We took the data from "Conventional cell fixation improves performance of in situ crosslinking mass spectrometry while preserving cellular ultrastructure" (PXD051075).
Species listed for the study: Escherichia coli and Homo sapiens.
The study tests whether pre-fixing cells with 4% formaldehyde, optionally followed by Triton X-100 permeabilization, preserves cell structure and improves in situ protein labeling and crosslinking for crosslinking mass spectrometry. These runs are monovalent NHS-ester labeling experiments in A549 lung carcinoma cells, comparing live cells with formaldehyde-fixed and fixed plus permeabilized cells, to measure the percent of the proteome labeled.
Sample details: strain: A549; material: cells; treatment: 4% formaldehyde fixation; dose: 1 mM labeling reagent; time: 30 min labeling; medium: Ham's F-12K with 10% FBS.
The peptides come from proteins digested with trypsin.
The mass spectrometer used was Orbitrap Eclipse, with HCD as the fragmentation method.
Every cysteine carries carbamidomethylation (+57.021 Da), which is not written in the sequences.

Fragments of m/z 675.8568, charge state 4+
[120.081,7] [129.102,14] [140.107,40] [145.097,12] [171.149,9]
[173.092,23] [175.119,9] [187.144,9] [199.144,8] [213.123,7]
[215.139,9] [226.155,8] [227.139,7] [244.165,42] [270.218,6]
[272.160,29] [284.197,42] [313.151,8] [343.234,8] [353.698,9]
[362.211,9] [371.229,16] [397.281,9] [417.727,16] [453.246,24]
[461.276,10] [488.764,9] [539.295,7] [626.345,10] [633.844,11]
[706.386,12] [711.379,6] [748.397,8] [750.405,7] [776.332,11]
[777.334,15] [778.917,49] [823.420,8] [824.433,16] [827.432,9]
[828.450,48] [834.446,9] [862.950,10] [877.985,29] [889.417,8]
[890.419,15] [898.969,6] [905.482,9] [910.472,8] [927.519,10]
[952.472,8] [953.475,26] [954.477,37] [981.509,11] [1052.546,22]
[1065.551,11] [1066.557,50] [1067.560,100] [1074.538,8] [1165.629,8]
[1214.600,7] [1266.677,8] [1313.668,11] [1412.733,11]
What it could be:
* LEHAAK[Propionyl]QAAASATQTIAAAQHAASTPK, probability 90%
Elemental formula: C115H190N36O39 | Calculated monoisotopic mass: 2699.3991 Da | Share of listed intensity explained: 26% | Cleavages seen: 13 of 26 | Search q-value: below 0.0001 | Source protein: Talin-1 (TLN1, Q9Y490) | Observed mass: 2699.398 Da
Peak assignments: y2 at 244.17 | b8++ at 453.25 | y11 at 1052.55 | b7++ at 417.73 | y1-H2O at 129.10 | b6 at 706.39 | y10 at 981.51 | y13++ at 633.84 | y18++ at 862.95 | b9++ at 488.76 | a2 at 215.14 | b8 at 905.48 | b7 at 834.45 | b6++ at 353.70 | y17++ at 827.43 | y12 at 1165.63 | y15++ at 748.40 | y9 at 910.47 | y2-H2O at 226.16 | y13 at 1266.68 | y2-NH3 at 227.14 | y7 at 711.38